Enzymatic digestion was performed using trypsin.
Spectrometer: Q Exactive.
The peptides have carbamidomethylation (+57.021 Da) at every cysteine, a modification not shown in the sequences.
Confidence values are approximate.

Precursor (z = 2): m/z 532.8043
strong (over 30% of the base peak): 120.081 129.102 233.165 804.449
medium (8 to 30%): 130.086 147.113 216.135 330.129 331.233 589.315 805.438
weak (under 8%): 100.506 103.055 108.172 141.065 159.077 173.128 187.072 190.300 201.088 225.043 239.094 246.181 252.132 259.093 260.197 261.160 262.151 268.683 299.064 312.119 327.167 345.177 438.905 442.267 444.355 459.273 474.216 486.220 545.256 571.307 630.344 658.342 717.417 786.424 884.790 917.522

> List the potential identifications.
FISKEEALK (almost certain)

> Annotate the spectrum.
imm. F 120.081
y1-H2O 129.102
y1-NH3 130.086
y1 147.113
int(EA) 201.088
int(SK) 216.135
a2 233.165
int(EE) 259.093
y2 260.197
b2 261.160
int(EEA-H2O) 312.119
int(SKE-H2O) 327.167
int(EEA) 330.129
y3 331.233
int(SKE) 345.177
y4-H2O 442.267
y8++ 459.273
int(SKEE) 474.216
y5-H2O 571.307
y5 589.315
y6 717.417
y7-H2O 786.424
y7 804.449
y8 917.522

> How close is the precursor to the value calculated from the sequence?
Expected m/z 532.8030; deviation +2.5 ppm.

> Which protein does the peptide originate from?
Phospho-sugar mutase (pgcA, A0A0B7H150, Treponema phagedenis), residues 192 to 200.

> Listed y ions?
y1, y2, y3, y5, y6, y7 and y8.

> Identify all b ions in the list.
b2.